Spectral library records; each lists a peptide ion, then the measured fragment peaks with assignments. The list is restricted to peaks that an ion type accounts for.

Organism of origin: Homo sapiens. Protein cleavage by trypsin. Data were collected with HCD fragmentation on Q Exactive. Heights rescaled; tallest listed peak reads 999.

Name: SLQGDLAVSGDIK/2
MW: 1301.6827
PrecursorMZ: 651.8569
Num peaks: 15
101.072 598 immonium Q
129.103 281 y_1-H2O
130.087 162 y_1-NH3
147.114 388 y_1
173.130 999 a_2
201.126 419 b_2
260.199 238 y_2
299.175 573 internal LQG
519.288 599 y_5
542.795 257 y_11-H2O^2
543.287 164 y_11-NH3^2
689.389 344 y_7
802.470 180 y_8
974.533 572 y_10
1085.552 217 y_11-NH3
P(correct): 0.99

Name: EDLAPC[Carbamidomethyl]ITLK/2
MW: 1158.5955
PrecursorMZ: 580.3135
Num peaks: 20
84.045 128 immonium E-H2O
84.082 129 immonium K-NH3
86.097 999 immonium L/I
102.056 126 a_1
129.104 156 y_1-H2O
130.088 72 y_1-NH3
147.114 163 y_1
217.084 65 a_2
227.068 106 b_2-H2O
245.079 315 b_2
258.094 86 internal PC[Carbamidomethyl]
340.154 199 b_3-H2O
358.163 132 b_3
361.249 54 y_3
366.214 204 y_6^2
371.178 84 internal PC[Carbamidomethyl]I
472.228 83 internal PC[Carbamidomethyl]IT
634.370 57 y_5
731.420 665 y_6
802.454 156 y_7
P(correct): 0.99

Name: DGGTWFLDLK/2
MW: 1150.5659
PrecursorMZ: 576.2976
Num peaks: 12
84.081 112 immonium K-NH3
86.097 999 immonium L/I
120.082 419 immonium F
129.104 185 y_1-H2O
130.088 86 y_1-NH3
147.112 189 y_1
159.093 86 immonium W
173.057 89 b_2
230.078 78 b_3
260.200 173 y_2
635.379 157 y_5
821.448 130 y_6
P(correct): 0.99

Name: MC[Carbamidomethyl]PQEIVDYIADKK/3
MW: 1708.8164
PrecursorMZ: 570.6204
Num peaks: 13
129.104 999 y_1-H2O
136.077 986 immonium Y
147.116 553 y_1
264.086 308 a_2
275.210 439 y_2
292.081 439 b_2
461.275 322 y_4
709.891 678 y_12^2
737.415 317 y_6
852.452 580 y_7
951.530 364 y_8
1064.581 288 y_9
1193.634 475 y_10
P(correct): 0.99

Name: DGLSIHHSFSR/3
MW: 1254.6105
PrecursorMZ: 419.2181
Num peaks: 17
88.040 320 a_1
110.073 999 immonium H
120.082 174 immonium F
145.063 176 a_2
173.058 162 b_2
173.132 185 internal LS-CO
175.121 358 y_1
201.126 108 internal LS
317.165 158 y_5^2
320.176 101 internal SIH-H2O
338.189 159 internal SIH
385.693 699 y_6^2
442.239 142 y_7^2
485.750 586 y_8^2
496.259 318 y_4
633.318 595 y_5
770.377 155 y_6
P(correct): 0.99

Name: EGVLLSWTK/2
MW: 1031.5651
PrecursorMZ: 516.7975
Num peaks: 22
72.082 391 immonium V
84.045 39 immonium E-H2O
84.081 50 immonium K-NH3
86.097 999 immonium L/I
102.056 72 a_1
129.103 98 y_1-H2O
130.088 36 y_1-NH3
147.114 106 y_1
159.093 43 immonium W
169.063 86 b_2-H2O
187.074 185 b_2
248.165 193 y_2
258.150 34 a_3
268.131 48 b_3-H2O
274.121 40 internal SW
286.140 99 b_3
381.215 82 b_4-H2O
434.243 92 y_3
521.277 423 y_4
616.347 37 y_5-H2O
634.363 402 y_5
747.450 243 y_6
P(correct): 0.99